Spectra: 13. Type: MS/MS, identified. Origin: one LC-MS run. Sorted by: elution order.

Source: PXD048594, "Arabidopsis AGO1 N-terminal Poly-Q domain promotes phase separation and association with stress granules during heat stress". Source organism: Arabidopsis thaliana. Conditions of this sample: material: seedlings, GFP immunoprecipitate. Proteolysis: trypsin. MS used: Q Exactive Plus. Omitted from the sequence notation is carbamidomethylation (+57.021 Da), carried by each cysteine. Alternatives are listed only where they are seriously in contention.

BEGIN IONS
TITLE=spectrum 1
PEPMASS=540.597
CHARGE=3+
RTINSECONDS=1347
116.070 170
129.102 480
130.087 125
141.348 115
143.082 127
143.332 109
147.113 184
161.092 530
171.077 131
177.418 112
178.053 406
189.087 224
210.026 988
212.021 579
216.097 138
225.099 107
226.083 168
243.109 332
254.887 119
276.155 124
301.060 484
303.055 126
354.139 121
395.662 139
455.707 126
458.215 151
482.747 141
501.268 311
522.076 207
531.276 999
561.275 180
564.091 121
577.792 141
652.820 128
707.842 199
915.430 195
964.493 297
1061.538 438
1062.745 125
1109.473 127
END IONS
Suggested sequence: TSQNQPPQHTPQEK
Confidence: very likely
Mods: none; Order not shown by the fragments: T1-S2, Q3-Q5, P7-T10, P11-Q12
Ions assigned: y9++ = 531.28 | a2 = 161.09 | y1-H2O = 129.10 | y9 = 1061.54 | y4 = 501.27 | y8 = 964.49 | b2 = 189.09 | y12-NH3++ = 707.84 | y1 = 147.11 | internal-PPQHT = 561.28 | y8++ = 482.75 | b2-H2O = 171.08 | y1-NH3 = 130.09 | y2 = 276.16

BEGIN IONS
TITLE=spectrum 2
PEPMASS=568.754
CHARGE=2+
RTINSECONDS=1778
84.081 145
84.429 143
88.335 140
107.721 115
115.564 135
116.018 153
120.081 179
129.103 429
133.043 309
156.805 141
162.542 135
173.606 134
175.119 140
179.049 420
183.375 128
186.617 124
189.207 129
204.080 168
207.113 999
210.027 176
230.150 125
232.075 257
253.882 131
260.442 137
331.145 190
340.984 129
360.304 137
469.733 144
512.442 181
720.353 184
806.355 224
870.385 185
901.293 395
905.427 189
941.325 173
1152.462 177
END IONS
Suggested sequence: CAVNTETGER
Confidence: very likely
Mods: only the fixed ones; Order not shown by the fragments: C1-A2, N4-E9
Ions assigned: a1 = 133.04 | b2 = 232.08 | y7 = 806.36 | b3 = 331.15 | y8 = 905.43 | a2 = 204.08 | y1 = 175.12

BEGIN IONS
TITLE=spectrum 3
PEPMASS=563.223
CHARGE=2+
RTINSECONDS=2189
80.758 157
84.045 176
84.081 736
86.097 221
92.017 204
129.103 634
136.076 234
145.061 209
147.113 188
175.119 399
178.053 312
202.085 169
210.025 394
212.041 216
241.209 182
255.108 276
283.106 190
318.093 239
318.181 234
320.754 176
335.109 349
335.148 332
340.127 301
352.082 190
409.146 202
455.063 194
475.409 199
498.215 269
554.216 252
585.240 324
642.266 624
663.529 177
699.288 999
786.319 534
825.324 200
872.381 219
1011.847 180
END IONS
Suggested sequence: [Gln->pyro-Glu]-QGGGGSGGSYCR
Confidence: near certain
Mods: cyclisation to pyroglutamate on the N-terminus; Order not shown by the fragments: Q1-G4
Ions assigned: y6 = 699.29 | y5 = 642.27 | y7 = 786.32 | y1 = 175.12 | y2 = 335.15 | y4 = 585.24 | b5 = 340.13 | a4 = 255.11 | y3 = 498.22 | precursor-H2O++ = 554.22 | immonium Y = 136.08 | internal-GS = 145.06 | b6-H2O = 409.15 | y8-H2O = 825.32 | b4 = 283.11 | a1 = 84.05

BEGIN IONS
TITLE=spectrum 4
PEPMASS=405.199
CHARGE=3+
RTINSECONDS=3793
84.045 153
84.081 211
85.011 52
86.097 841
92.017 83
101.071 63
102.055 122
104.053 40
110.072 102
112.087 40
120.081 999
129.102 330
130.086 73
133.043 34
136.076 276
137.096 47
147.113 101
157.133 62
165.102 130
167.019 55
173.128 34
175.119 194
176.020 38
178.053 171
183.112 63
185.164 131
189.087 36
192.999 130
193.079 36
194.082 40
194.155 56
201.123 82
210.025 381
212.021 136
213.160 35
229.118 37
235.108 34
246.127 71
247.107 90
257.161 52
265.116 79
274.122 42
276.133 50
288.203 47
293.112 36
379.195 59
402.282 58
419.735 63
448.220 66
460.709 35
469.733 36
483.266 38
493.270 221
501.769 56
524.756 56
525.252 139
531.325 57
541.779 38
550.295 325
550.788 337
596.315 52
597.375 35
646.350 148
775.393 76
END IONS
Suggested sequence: FQYEDEVRK
Confidence: near certain
Mods: none; Order not shown by the fragments: F1-Q2, V7-R8
Ions assigned: immonium F = 120.08 | y1-H2O = 129.10 | immonium Y = 136.08 | immonium K-NH3 = 84.08 | immonium E-H2O = 84.05 | y5 = 646.35 | y8-NH3++ = 525.25 | immonium E = 102.06 | y1 = 147.11 | y6 = 775.39 | y1-NH3 = 130.09 | immonium Q = 101.07 | y6-H2O++ = 379.20 | y3 = 402.28 | y4 = 531.33 | y8-H2O++ = 524.76 | y4-H2O++ = 257.16 | b2 = 276.13 | immonium R-NH3 = 112.09 | y7++ = 469.73

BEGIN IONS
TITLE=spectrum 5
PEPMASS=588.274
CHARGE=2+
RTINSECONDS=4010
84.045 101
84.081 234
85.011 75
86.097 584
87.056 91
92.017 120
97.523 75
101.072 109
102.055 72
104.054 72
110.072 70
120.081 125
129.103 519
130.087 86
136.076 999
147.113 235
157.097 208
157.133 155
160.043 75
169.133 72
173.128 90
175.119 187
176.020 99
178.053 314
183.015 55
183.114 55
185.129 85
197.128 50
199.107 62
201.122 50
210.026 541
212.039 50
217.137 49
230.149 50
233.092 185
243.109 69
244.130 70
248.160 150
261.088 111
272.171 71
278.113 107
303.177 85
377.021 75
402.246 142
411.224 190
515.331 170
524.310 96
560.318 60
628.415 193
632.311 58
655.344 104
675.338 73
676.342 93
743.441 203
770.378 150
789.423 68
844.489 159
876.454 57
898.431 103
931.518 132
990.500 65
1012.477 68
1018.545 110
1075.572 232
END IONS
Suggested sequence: YNQDMIYTK
Confidence: near certain
Mods: none; Order not shown by the fragments: none
Ions assigned: immonium Y = 136.08 | immonium L/I = 86.10 | y1-H2O = 129.10 | y1 = 147.11 | immonium K-NH3 = 84.08 | y3 = 411.22 | y2 = 248.16 | y6 = 770.38 | b2-NH3 = 261.09 | immonium Q = 101.07 | b2 = 278.11 | y5 = 655.34 | y7 = 898.43 | immonium Q-NH3 = 84.05 | y4 = 524.31 | immonium N = 87.06 | y1-NH3 = 130.09 | immonium M = 104.05 | y8 = 1012.48 | y2-H2O = 230.15
Likely interfering peptide: VGSSTDLIVQR, 2+, precursor 587.82. Ions: b2 = 157.10 | y1 = 175.12 | b3 = 244.13 | y2 = 303.18 | y3 = 402.25 | y4 = 515.33 | y5 = 628.42 | y6 = 743.44 | y7 = 844.49 | y8 = 931.52 | y10 = 1075.57

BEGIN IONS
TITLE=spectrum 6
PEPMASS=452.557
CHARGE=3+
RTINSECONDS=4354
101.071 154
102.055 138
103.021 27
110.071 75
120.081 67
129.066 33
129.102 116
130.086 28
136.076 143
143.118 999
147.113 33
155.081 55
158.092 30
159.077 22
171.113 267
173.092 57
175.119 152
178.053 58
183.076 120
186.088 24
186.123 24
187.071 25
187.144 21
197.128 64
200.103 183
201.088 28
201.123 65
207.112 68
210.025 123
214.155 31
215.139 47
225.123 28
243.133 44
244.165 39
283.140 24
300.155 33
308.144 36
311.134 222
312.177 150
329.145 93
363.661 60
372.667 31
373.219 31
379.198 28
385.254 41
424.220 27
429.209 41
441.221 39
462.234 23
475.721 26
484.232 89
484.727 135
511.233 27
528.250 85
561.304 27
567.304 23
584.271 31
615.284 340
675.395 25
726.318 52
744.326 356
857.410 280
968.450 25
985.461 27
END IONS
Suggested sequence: GLEAQLESSEHR
Confidence: near certain
Mods: none; Order not shown by the fragments: G1-L2
Ions assigned: a2 = 143.12 | y6 = 744.33 | y5 = 615.28 | y7 = 857.41 | b2 = 171.11 | internal-EAQ-H2O = 311.13 | internal-AQ = 200.10 | immonium Q = 101.07 | y1 = 175.12 | y2 = 312.18 | immonium E = 102.06 | y8-NH3++ = 484.73 | internal-EA-H2O = 183.08 | internal-EAQ = 329.15 | y8-H2O++ = 484.23 | y4 = 528.25 | immonium H = 110.07 | y6-H2O++ = 363.66 | internal-EA-CO = 173.09 | y6-H2O = 726.32 | internal-LE-CO = 215.14 | internal-LE = 243.13 | y7++ = 429.21 | y3 = 441.22 | y5++ = 308.14 | b3 = 300.16 | y10-H2O++ = 584.27 | y6++ = 372.67 | y1-NH3 = 158.09 | internal-LE-H2O = 225.12 | internal-EA = 201.09 | y8 = 985.46 | y8-NH3 = 968.45

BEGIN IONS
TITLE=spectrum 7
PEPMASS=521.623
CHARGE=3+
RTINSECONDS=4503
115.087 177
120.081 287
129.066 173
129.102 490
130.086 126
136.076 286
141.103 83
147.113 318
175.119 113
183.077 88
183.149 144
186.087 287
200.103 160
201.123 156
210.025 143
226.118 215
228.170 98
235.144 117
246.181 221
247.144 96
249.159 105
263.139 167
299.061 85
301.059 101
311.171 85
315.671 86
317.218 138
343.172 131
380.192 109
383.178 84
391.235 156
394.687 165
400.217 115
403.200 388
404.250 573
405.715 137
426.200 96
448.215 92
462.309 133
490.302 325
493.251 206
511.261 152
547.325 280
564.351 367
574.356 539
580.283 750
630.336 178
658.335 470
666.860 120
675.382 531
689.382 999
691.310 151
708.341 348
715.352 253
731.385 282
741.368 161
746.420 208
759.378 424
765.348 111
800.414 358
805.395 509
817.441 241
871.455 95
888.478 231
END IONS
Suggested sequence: KVYVGQAQDGISAVK
Confidence: near certain
Mods: none; Order not shown by the fragments: K1-V2, G10-I11
Ions assigned: y7 = 689.38 | y4 = 404.25 | y6 = 574.36 | b6 = 675.38 | y1-H2O = 129.10 | y8-NH3 = 800.41 | b4 = 490.30 | y1 = 147.11 | immonium Y = 136.08 | b5 = 547.33 | y8 = 817.44 | y9 = 888.48 | y2 = 246.18 | b7 = 746.42 | b3 = 391.24 | y3 = 317.22 | a4 = 462.31 | y1-NH3 = 130.09 | y8-H2O++ = 400.22 | b2 = 228.17 | y9-NH3 = 871.46
Likely interfering peptide: GERPAFTPQSGNFR, 3+, precursor 521.93. Ions: y1 = 175.12 | b3 = 343.17 | y4 = 493.25 | b5 = 511.26 | y5 = 580.28 | b6 = 658.34 | y6 = 708.34 | b7 = 759.38 | y7 = 805.40

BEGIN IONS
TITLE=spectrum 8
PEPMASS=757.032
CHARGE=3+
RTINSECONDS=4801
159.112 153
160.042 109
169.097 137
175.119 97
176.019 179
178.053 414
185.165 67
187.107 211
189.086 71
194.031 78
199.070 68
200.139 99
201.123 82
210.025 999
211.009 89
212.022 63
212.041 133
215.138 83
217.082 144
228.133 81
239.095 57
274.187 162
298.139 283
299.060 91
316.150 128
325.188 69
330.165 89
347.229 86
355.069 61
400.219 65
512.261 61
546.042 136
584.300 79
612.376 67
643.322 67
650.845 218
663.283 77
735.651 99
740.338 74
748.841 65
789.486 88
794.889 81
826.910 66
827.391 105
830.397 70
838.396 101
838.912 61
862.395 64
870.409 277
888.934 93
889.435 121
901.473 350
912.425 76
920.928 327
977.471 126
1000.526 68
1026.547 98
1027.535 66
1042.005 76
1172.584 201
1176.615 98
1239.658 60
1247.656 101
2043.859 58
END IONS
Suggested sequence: VSELTSGM[Oxidation]NSAEEENKSLSLK
Confidence: very likely
Mods: oxidation on M8; Order not shown by the fragments: V1-S2, G7-S10, N15-L18, S19-K21
Ions assigned: y17++ = 920.93 | b3-H2O = 298.14 | y16++ = 870.41 | b2 = 187.11 | a2 = 159.11 | b2-H2O = 169.10 | b3 = 316.15 | y18++ = 977.47 | y17-CH4SO++ isotope = 889.44 | y11 = 1247.66 | y10 = 1176.62 | y17-CH4SO++ = 888.93 | internal-SEL = 330.17 | y7 = 789.49 | y3 = 347.23 | y19++ = 1042.01 | y17-NH3++ = 912.43 | y15++ = 826.91

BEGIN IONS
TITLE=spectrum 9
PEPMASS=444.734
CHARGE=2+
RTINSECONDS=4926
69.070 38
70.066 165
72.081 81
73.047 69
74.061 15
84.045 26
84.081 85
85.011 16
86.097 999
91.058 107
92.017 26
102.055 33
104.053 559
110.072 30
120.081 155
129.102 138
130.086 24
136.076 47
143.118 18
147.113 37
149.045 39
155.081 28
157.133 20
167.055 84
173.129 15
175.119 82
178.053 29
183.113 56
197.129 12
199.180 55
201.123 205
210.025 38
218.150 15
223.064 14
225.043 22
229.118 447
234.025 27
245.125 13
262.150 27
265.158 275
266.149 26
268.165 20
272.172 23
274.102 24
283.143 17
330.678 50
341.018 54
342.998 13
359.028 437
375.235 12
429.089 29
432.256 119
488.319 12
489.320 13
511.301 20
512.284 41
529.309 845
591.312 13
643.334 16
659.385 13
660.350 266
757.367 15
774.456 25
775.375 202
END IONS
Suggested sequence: IDMPGLSR
Confidence: near certain
Mods: none; Order not shown by the fragments: none
Ions assigned: immonium L/I = 86.10 | y5 = 529.31 | immonium M = 104.05 | b2 = 229.12 | y5++ = 265.16 | y6 = 660.35 | a2 = 201.12 | y7 = 775.38 | immonium P = 70.07 | y4 = 432.26 | y1 = 175.12 | y6++ = 330.68 | y5-NH3 = 512.28 | internal-PG = 155.08 | y2 = 262.15 | y5-H2O = 511.30 | internal-PGL = 268.17 | y7-H2O = 757.37 | y2-NH3 = 245.13 | y3 = 375.24

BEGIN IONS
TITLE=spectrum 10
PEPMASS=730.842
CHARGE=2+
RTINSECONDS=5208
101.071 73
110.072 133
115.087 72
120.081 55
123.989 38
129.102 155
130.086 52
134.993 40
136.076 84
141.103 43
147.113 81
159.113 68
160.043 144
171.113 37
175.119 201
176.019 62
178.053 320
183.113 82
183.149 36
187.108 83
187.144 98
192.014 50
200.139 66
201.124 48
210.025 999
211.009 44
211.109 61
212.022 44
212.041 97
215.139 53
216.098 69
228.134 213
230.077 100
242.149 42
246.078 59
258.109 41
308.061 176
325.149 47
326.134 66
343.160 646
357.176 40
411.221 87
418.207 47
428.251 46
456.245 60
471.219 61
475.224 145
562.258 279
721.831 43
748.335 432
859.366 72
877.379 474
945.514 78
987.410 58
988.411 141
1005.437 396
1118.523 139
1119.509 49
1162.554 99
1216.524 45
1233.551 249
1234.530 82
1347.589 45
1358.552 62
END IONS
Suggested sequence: LNDLQEWSGQDR
Confidence: near certain
Mods: none; Order not shown by the fragments: Q10-D11
Ions assigned: b3 = 343.16 | y7 = 877.38 | y6 = 748.34 | y8 = 1005.44 | y5 = 562.26 | y10 = 1233.55 | b2 = 228.13 | y1 = 175.12 | y4 = 475.22 | y8-NH3 = 988.41 | y9 = 1118.52 | internal-ND = 230.08 | immonium Q = 101.07 | y7-H2O = 859.37 | a2 = 200.14 | b3-NH3 = 326.13 | internal-NDLQ = 471.22 | b2-NH3 = 211.11 | b4 = 456.25 | b3-H2O = 325.15 | y3 = 418.21 | a4 = 428.25 | y11 = 1347.59 | y10-NH3 = 1216.52 | precursor-H2O++ = 721.83 | internal-LQ = 242.15 | internal-QE = 258.11 | internal-DLQ = 357.18

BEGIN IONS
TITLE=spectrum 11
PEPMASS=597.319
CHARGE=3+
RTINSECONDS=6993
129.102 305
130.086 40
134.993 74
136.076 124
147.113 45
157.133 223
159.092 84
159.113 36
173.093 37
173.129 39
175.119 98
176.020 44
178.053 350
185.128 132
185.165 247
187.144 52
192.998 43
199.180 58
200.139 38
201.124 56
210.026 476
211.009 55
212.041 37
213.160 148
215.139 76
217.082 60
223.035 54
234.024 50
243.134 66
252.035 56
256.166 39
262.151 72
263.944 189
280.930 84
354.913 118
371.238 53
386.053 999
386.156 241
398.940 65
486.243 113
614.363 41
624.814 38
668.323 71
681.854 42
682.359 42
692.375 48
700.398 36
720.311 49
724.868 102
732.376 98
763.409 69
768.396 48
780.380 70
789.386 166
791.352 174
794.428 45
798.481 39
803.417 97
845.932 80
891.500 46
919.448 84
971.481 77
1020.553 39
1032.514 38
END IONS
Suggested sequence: ALAATGGDLEKAQEFLR
Confidence: very likely
Mods: none; Order not shown by the fragments: A1-L2, G6-L9, Q13-L16
Ions assigned: a2 = 157.13 | b2 = 185.13 | y13++ = 732.38 | y1 = 175.12 | y15++ = 803.42 | y6 = 763.41 | y5 = 692.38 | y7 = 891.50 | y12++ isotope = 682.36 | y12++ = 681.85 | b3 = 256.17 | y8 = 1020.55

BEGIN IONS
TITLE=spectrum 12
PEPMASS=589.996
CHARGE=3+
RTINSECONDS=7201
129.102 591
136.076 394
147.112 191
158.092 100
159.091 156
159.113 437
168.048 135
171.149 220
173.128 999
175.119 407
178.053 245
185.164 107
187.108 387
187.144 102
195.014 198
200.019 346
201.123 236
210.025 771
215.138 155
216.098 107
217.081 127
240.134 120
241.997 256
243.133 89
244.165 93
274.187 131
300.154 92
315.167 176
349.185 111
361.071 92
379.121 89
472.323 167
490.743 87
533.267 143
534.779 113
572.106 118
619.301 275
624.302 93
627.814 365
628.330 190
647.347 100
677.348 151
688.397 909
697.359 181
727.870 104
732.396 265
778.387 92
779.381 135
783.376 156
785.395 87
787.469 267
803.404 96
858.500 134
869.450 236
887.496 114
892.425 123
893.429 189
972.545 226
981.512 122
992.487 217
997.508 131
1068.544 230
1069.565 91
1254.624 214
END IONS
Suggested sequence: VVGQNQAVNAVSEAILR
Confidence: very likely
Mods: none; Order not shown by the fragments: V1-A7, S12-E13, A14-L16
Ions assigned: y6 = 688.40 | y1 = 175.12 | y7 = 787.47 | y9 = 972.55 | a2 = 171.15 | b7 = 697.36 | y4 = 472.32 | y8 = 858.50 | b10 = 981.51 | y1-NH3 = 158.09
Likely interfering peptide: SLNTVWAQHLSEEVR, 3+, precursor 590.30. Ions: b2 = 201.12 | y2 = 274.19 | b3 = 315.17 | y5 = 619.30 | y7 = 869.45 | y8 = 997.51 | y9 = 1068.54 | y10 = 1254.62

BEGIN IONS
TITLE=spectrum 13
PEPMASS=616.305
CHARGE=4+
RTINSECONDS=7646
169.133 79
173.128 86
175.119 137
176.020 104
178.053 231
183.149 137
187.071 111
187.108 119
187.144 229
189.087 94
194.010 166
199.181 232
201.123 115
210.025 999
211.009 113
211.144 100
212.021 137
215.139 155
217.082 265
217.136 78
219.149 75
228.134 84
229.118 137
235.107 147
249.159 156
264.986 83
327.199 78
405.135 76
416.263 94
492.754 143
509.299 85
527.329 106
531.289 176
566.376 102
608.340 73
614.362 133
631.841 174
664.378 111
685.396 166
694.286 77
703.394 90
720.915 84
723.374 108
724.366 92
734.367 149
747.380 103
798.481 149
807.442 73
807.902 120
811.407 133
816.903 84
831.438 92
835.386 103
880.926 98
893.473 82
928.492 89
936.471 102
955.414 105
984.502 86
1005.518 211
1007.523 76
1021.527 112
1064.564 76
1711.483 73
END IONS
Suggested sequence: FKDGYMVSSGQPTKEYIDAAVR
Confidence: very likely
Mods: none; Order not shown by the fragments: F1-V7, S8-Q11, P12-T13, Y16-I17, A19-V21
Ions assigned: y5 = 531.29 | y11++ = 631.84 | y1 = 175.12 | y15++ = 811.41 | y8 = 936.47 | y4 = 416.26 | y9 = 1064.56 | y7 = 807.44